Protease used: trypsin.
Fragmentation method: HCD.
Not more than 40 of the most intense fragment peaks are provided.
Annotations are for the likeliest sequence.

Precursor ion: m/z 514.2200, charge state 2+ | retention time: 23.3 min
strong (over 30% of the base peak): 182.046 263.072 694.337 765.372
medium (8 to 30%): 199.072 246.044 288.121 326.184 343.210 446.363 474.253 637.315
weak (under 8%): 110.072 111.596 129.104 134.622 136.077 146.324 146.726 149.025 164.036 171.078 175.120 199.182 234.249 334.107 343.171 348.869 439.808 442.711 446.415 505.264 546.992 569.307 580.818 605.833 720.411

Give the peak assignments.
175.120: y1+ | 343.210: y3+ | 474.253: y4+ | 637.315: y5+ | 694.337: y6+ | 765.372: y7+ | 263.072: b2+ | 334.107: b3+ | 326.184: y3-NH3+ | 199.072: b2-CH4SO+ | 136.077: immonium Y

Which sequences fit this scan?
DM[+15.9949]AGYMPAR (prob. 99%)